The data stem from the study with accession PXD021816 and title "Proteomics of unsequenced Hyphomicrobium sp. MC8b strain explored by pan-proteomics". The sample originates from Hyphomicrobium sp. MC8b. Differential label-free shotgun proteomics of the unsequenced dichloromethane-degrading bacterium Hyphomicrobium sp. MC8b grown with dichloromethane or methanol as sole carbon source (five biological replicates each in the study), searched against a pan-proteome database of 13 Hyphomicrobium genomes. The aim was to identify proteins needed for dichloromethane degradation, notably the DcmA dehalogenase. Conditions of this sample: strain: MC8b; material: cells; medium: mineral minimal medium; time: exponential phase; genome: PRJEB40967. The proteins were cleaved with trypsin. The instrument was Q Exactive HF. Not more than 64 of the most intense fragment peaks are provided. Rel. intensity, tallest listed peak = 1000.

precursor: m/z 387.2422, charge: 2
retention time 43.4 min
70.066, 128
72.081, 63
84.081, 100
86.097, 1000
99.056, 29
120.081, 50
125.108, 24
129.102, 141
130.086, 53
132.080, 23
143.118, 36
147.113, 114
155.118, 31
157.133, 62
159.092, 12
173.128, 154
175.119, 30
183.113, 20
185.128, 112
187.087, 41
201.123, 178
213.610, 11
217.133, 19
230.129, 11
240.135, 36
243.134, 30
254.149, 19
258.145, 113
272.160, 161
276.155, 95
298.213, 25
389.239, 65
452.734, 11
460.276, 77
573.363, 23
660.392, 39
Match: IASLLEK
Assignment confidence: 50%
Runners-up: LASILEK (prob. 50%)
Leucine and isoleucine cannot be told apart here.
Observed mass: 772.470 Da
Peak annotations under the best match: Imm-K-NH3 = 84.081, Imm-L/I = 86.097, y1-H2O = 129.102, y1-NH3 = 130.086, y1 = 147.113, a2 = 157.133, int. SL-CO = 173.128, int. SL-H2O = 183.113, b2 = 185.128, int. SL = 201.123, int. LE = 243.134, b3-H2O = 254.149, y2-H2O = 258.145, b3 = 272.160, y2 = 276.155, y3 = 389.239, y6 = 660.392